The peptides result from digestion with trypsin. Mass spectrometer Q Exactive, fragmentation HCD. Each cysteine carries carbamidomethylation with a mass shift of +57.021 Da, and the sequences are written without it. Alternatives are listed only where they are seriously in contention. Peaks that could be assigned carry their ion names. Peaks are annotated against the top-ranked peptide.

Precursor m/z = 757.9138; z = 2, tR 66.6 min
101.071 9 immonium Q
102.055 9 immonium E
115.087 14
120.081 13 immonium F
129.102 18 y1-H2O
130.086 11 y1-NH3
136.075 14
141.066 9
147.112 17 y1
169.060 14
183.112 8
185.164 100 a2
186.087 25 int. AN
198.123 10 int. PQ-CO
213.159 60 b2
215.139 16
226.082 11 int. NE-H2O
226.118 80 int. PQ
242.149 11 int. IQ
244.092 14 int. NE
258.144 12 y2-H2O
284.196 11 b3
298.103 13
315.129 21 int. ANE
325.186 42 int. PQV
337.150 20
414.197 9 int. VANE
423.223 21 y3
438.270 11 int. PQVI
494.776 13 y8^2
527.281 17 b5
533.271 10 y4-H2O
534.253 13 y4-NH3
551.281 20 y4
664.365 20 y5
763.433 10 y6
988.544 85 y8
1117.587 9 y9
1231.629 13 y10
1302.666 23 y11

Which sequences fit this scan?
IVANEPQVIQFEK
Estimated probability: 0.99

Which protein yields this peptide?
BMA-HSP-110 (bma-hsp-110, A0A0K0IYH1), residues 575 to 587.

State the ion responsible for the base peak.
The signal at m/z 185.164 is annotated a2: the first 2 residues (IV), charge 1+, minus CO.

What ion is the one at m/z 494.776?
It is y8^2 at m/z 494.776: the last 8 residues (PQVIQFEK), charge 2+.